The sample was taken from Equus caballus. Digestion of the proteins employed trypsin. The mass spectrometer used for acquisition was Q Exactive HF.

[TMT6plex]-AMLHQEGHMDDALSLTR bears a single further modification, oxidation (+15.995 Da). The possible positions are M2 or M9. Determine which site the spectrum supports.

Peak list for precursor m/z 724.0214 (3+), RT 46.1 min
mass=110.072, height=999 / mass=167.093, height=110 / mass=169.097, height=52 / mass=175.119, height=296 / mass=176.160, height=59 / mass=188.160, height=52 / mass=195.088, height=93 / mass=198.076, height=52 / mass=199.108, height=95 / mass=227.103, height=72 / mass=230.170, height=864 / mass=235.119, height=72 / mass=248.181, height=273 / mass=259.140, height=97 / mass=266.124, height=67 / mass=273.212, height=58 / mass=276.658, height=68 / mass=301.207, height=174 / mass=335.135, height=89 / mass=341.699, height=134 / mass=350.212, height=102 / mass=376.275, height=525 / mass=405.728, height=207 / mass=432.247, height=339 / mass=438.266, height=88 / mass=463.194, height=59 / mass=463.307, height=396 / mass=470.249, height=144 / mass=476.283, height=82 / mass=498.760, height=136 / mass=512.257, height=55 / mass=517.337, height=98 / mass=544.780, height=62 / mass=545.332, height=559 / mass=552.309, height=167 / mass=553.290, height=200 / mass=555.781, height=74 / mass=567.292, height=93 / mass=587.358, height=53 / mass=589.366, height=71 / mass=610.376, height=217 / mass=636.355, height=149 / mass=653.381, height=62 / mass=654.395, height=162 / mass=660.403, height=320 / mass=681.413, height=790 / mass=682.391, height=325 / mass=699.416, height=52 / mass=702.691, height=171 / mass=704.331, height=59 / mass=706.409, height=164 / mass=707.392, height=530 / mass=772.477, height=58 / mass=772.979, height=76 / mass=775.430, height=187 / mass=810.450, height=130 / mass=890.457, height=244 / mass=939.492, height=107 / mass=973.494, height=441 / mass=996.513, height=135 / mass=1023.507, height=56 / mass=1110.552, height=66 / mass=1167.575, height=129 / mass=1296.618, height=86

M9 is the modified position, so the peptide reads [TMT6plex]-AMLHQEGHM[Oxidation]DDALSLTR. A modification at M9 accounts for b2 at 432.247, b3 at 545.332 and b4 at 682.391, whereas one at M2 does not.

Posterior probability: 99%
Peak identities: 175.12: y1; 476.28: y4; 589.37: y5; 660.40: y6; 775.43: y7; 890.46: y8; 301.21: b1; 432.25: b2; 545.33: b3; 682.39: b4; 341.70: b4++; 810.45: b5; 405.73: b5++; 939.49: b6; 470.25: b6++; 996.51: b7; 498.76: b7++; 567.29: b8++; 259.14: y2-NH3; 973.49: y9-CH4SO; 1110.55: y10-CH4SO; 1167.58: y11-CH4SO; 1296.62: y12-CH4SO; 273.21: a1; 517.34: a3; 654.40: a4; 702.69: p-CH4SO+++; 167.09: internal GH-CO; 195.09: internal GH; 266.12: internal HQ; 110.07: imm. H; 230.17: intact tag